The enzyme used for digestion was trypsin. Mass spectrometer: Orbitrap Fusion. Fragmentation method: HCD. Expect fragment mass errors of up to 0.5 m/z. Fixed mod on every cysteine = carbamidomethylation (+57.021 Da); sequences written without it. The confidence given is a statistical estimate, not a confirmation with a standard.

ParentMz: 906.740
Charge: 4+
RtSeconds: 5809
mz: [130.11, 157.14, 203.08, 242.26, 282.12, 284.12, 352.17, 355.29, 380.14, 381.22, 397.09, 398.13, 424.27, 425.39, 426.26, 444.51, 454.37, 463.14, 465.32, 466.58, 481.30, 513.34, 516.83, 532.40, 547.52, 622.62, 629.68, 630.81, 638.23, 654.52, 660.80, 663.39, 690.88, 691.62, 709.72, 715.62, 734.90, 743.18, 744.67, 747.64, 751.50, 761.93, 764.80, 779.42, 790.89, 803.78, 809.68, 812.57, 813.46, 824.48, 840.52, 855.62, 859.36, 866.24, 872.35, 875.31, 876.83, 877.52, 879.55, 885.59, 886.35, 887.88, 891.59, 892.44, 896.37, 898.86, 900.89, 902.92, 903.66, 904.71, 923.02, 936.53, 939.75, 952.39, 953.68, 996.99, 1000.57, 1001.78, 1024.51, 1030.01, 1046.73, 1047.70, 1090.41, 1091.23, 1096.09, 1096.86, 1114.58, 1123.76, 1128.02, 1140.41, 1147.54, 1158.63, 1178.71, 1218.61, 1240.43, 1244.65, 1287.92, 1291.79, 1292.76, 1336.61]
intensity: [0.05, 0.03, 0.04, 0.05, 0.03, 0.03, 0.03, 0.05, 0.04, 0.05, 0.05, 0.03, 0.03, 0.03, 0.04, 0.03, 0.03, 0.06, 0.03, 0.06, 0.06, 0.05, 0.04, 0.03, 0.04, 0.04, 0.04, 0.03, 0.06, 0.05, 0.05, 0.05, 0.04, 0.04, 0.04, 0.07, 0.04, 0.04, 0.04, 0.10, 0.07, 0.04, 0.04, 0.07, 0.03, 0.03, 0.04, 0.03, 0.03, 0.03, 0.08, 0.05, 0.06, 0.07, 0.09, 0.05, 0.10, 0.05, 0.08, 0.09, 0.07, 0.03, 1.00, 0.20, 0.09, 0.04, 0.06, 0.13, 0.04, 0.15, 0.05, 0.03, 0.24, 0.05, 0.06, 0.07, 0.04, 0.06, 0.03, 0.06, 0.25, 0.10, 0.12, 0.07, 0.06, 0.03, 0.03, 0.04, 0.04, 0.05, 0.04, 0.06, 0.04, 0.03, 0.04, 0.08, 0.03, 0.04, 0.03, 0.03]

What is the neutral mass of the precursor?
The m/z less the proton mass (1.00728), all multiplied by 4, is 3622.931 Da.

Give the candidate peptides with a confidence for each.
{"MAPLADGLAIPPGQTVTLAPSGHHLMFLDLTTPLK": "firm, 99%"}

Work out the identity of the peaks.
- 1178.71: y10
- 1291.79: y11
- 939.75: y17++
- 1046.73: y19++
- 891.59: y25+++
- 203.08: b2
- 840.52: b9
- 1147.54: b12
- 885.59: y25-H2O+++ or y25-NH3+++
- 1292.76: y11 iso1